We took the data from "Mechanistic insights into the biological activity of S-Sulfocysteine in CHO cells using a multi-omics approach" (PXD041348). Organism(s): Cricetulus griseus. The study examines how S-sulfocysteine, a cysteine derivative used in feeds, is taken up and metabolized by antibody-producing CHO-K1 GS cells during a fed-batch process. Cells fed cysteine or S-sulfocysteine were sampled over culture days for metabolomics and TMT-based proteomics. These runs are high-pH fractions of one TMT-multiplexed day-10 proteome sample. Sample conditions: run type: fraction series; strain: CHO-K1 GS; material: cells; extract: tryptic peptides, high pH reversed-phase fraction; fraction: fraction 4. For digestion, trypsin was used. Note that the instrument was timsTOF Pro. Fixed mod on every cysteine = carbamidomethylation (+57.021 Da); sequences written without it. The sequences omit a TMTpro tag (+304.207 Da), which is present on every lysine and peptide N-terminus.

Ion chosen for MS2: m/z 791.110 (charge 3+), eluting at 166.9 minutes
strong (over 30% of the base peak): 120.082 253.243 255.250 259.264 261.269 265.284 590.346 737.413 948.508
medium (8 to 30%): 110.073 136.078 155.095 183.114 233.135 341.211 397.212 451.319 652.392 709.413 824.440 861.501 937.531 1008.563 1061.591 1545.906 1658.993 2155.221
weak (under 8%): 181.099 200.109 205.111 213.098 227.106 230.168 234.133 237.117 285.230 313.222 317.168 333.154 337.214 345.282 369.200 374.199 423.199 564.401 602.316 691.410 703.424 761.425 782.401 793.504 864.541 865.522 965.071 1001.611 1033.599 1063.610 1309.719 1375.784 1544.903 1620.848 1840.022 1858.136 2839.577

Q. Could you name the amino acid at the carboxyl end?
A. Lysine, i.e. K.

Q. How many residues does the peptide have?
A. Residue count: 16.

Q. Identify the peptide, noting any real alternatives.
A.
#1 GLDFPNLPYLLDGSNK	very high

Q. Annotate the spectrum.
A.
  120.082 immonium F
  737.413 b4
  948.508 b6
  590.346 b3
  1061.591 b7
  824.440 y5
  709.413 y4
  451.319 y1
  937.531 y6
  652.392 y3
  1033.599 a7
  691.410 y4-H2O
  602.316 internal PYLLD

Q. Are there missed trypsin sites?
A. None.

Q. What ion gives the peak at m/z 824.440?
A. At m/z 824.440 the ion is y5, which denotes the last 5 residues (DGSNK), charge 1+.